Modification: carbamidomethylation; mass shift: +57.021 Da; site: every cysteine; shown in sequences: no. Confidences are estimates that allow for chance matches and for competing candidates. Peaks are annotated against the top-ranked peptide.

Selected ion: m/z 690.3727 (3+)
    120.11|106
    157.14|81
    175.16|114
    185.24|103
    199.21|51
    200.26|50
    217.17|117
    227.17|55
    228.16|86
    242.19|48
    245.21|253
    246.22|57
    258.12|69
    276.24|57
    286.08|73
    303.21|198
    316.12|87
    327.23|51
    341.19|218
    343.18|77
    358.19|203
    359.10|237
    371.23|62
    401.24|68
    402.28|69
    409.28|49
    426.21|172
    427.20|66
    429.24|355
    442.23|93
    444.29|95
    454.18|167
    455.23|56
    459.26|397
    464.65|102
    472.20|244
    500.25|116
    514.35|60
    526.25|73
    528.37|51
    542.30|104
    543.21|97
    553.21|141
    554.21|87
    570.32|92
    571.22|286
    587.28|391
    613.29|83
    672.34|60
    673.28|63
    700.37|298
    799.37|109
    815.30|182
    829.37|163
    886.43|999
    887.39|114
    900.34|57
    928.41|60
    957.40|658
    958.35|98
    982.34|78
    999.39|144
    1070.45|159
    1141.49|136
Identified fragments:
| m/z | ion |
|---|---|
| 886.43 | y9 |
| 957.40 | y10 |
| 459.26 | y5 |
| 587.28 | y6 |
| 700.37 | y7 |
| 571.22 | b5 |
| 472.20 | b4 |
| 359.10 | b3 |
| 303.21 | y3 |
| 815.30 | b7 |
| 454.18 | b4-H2O |
| 829.37 | y8 |
| 1070.45 | y11 |
| 999.39 | b9 |
| 553.21 | b5-H2O |
| 1141.49 | y12 |
| 500.25 | b9²⁺ |
| 175.16 | y1 |
| 887.39 | y9 isotope |
| 799.37 | y16²⁺ |
| 120.11 | imm F |
| 958.35 | y10 isotope |
| 442.23 | y5-NH3 |
| 570.32 | y6-NH3 |
| 157.14 | y1-H2O |
| 402.28 | y4 |
| 928.41 | b8 |
Top candidate: EDNLVPFIAIAGEIQGVGAR, confident, 99%
Calculated mass: 2068.0953 Da | Error: +0.5 ppm | Intensity explained: 63% | Cleavages seen: 15 of 19 | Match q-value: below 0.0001 | Source protein: Uncharacterized protein (SPN3US_0029, G5DEC2) | Residues: 100-119 | Species: Salmonella phage | Observed mass: 2068.096 Da | Residues the ladder does not order: E1-N3, P6-F7, G18-A19

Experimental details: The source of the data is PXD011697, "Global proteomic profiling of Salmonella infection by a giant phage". The sample comes from Salmonella phage SPN3US. The peptides come from proteins digested with trypsin. Instrument: Orbitrap Fusion Lumos. The fragment scans are low resolution (about ±0.5 m/z).